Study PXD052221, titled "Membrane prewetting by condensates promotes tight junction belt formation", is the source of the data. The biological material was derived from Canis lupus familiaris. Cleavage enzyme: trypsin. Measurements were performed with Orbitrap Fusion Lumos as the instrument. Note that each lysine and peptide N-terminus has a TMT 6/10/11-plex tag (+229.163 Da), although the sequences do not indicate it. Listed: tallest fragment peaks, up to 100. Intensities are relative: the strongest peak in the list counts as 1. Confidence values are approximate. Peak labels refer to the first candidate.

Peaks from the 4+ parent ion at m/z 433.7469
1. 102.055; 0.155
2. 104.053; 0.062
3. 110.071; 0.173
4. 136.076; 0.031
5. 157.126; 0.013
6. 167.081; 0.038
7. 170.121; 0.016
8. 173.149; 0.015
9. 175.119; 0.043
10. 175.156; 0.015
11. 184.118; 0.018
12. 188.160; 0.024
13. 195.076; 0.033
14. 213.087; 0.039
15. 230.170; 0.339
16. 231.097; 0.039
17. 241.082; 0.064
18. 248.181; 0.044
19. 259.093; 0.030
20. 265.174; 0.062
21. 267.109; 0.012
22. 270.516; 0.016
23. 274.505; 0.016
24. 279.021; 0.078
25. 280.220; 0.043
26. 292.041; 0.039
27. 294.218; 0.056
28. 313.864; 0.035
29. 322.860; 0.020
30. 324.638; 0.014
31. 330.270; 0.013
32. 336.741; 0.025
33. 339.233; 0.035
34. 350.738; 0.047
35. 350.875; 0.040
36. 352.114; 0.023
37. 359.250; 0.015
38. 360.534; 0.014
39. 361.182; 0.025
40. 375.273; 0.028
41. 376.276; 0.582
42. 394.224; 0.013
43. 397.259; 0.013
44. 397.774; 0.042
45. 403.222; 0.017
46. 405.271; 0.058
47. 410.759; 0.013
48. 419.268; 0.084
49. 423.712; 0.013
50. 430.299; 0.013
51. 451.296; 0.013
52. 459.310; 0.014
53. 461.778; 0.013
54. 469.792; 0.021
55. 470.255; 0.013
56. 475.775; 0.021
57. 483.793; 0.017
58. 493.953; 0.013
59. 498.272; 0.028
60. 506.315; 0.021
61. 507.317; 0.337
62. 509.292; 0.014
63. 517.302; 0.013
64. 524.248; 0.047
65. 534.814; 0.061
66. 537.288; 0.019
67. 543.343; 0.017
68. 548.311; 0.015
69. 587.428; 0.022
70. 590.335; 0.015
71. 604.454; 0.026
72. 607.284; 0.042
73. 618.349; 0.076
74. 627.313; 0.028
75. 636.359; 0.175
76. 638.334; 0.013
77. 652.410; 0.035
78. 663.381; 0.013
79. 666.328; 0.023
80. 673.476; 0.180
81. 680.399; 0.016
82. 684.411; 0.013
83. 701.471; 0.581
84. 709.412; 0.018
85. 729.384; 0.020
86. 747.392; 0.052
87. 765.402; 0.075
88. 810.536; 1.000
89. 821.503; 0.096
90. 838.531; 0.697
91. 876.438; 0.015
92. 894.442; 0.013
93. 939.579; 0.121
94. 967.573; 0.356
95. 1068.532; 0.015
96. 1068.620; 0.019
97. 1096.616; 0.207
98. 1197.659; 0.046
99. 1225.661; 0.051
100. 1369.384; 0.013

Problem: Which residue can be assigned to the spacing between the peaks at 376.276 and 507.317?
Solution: That is a gap of 131.041, so it matches methionine (M) (residue mass 131.040).

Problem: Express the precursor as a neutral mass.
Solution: Evaluating 4 × (m/z − 1.00728) gives 1730.958 Da.

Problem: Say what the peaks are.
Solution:
376.276: y1 +K
507.317: y2 +M
636.359: y3 +E
765.402: y4 +E
894.442: y5 +E
587.428: b1 +K
294.218: b1 2+
701.471: b2 +N
838.531: b3 +H
967.573: b4 +E
1096.616: b5 +E
1225.661: b6 +E
359.250: y1-NH3
618.349: y3-H2O
747.392: y4-H2O
876.438: y5-H2O
821.503: b3-NH3
410.759: b3-H2O 2+
475.775: b4-NH3 2+
673.476: a2
810.536: a3
939.579: a4
1068.620: a5
1197.659: a6
231.097: EE-CO internal
241.082: EE-H2O internal
259.093: EE internal
267.109: HE internal
102.055: immonium E
104.053: immonium M
110.071: immonium H
230.170: intact tag

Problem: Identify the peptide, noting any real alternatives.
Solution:
  KNHEEEMK | firm